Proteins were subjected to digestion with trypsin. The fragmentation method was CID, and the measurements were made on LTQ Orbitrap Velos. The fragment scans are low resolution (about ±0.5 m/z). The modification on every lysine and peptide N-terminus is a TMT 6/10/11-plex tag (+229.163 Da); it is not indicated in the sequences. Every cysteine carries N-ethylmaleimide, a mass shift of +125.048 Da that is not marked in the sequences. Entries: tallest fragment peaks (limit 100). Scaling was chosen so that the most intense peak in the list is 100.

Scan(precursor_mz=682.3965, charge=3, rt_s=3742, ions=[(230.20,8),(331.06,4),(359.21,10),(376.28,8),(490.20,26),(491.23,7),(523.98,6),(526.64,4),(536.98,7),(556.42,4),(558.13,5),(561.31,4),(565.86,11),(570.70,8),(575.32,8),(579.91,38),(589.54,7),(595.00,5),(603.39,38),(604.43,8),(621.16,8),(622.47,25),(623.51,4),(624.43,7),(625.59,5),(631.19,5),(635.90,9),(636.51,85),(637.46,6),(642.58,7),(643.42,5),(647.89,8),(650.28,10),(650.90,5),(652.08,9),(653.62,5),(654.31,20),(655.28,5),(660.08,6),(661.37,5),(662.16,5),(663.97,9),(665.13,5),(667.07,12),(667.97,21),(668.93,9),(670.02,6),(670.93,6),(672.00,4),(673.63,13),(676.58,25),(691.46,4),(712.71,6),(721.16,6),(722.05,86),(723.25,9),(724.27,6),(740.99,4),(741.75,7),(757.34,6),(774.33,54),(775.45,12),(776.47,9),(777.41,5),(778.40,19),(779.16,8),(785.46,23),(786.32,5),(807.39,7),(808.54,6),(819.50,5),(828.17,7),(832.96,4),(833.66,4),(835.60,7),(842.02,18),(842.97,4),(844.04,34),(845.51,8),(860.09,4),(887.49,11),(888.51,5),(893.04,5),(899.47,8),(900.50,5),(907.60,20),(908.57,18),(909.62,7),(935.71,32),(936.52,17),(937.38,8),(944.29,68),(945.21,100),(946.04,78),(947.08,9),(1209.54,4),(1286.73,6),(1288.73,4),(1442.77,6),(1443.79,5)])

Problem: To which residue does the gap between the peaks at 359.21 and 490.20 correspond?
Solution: Gap 130.99: methionine (M), residue mass 131.04.

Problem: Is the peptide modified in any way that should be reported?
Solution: No modifications to list.

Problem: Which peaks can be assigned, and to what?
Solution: 359.21 [b1]; 490.20 [b2]; 491.23 [b2 isotope]; 575.32 [a3]; 579.91 [b6^2]; 603.39 [b3]; 604.43 [b3 isotope]; 636.51 [b7^2]; 673.63 [y10^2]; 722.05 [y11^2]; 774.33 [y7]; 775.45 [y7 isotope]; 778.40 [y12^2]; 785.46 [b10^2]; 842.02 [b11^2]; 844.04 [y13^2]; 887.49 [y8]; 888.51 [y8 isotope]; 907.60 [b12^2]; 935.71 [b13^2]; 1442.77 [y11]; 1443.79 [y11 isotope]

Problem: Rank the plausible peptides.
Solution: EMIPTKLPNSLMGR
Posterior probability: 0.99

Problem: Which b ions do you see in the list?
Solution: b1, b2, b3, b6, b7, b10, b11, b12 and b13.